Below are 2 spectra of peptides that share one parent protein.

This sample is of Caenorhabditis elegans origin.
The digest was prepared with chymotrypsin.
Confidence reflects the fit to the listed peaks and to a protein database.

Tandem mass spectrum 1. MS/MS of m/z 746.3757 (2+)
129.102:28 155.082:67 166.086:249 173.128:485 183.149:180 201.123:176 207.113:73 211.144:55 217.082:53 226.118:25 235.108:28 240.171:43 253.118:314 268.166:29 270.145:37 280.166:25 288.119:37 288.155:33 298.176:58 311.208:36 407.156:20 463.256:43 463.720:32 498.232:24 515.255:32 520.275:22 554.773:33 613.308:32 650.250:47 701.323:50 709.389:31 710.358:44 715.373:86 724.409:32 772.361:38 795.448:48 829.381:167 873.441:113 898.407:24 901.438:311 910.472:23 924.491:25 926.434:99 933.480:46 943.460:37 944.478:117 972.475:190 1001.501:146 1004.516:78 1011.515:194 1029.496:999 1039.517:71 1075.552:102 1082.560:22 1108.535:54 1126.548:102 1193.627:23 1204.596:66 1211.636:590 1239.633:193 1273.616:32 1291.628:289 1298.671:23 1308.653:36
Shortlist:
#1 SISEAARGEAGPISF - confident, 99%
Interpreted peaks: 166.086 (y1), 253.118 (y2), 463.256 (y4), 520.275 (y5), 933.480 (y9), 1004.516 (y10), 1075.552 (y11), 1204.596 (y12), 1291.628 (y13), 201.123 (b2), 288.155 (b3), 715.373 (b7), 901.438 (b9), 972.475 (b10), 1029.496 (b11), 515.255 (b11++), 1126.548 (b12), 1239.633 (b13), 235.108 (y2-H2O), 1273.616 (y13-H2O), 270.145 (b3-H2O), 1108.535 (b12-H2O), 554.773 (b12-H2O++), 1308.653 (b14-H2O), 173.128 (a2), 873.441 (a9), 944.478 (a10), 1001.501 (a11), 1211.636 (a13), 155.082 (int. GP), 183.149 (int. PI-CO), 211.144 (int. PI), 217.082 (int. SE), 226.118 (int. AGP), 268.166 (int. GPI), 280.166 (int. PIS-H2O), 288.119 (int. SEA), 298.176 (int. PIS)

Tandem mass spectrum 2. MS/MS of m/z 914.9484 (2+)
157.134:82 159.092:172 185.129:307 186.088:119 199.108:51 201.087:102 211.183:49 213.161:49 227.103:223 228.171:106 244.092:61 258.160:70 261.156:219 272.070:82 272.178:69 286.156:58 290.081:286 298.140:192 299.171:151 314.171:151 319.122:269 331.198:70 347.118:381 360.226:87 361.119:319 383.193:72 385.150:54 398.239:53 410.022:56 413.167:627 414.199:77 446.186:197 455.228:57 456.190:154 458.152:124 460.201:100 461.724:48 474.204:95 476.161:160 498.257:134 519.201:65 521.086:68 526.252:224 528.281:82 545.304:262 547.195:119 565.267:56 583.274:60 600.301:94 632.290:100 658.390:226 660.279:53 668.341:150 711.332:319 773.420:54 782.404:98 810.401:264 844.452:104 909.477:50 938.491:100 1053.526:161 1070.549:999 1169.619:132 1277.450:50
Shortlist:
#1 IAEC[Carbamidomethyl]WVPEADIGQVKN - confident, 99%
Interpreted peaks: 261.156 (y2), 360.226 (y3), 545.304 (y5), 658.390 (y6), 773.420 (y7), 844.452 (y8), 1070.549 (y10), 1169.619 (y11), 185.129 (b2), 314.171 (b3), 474.204 (b4), 660.279 (b5), 528.281 (y5-NH3), 1053.526 (y10-NH3), 456.190 (b4-H2O), 157.134 (a2), 632.290 (a5), 298.140 (int. PEA), 299.171 (int. IGQ), 361.119 (int. AEC[Carbamidomethyl]), 398.239 (int. IGQV), 413.167 (int. PEAD), 414.199 (int. DIGQ), 446.186 (int. C[Carbamidomethyl]WV), 458.152 (int. EC[Carbamidomethyl]W-H2O), 476.161 (int. EC[Carbamidomethyl]W), 526.252 (int. PEADI), 547.195 (int. AEC[Carbamidomethyl]W), 583.274 (int. PEADIG), 159.092 (immonium W)

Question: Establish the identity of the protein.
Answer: V-type proton ATPase 116 kDa subunit a 3 (vha-6, G5EGP4).

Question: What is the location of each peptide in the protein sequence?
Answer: SISEAARGEAGPISF (150-164), IAECWVPEADIGQVKN (331-346).

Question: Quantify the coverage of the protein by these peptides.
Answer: Residues covered: 31; residues in the protein: 865; coverage: 4%.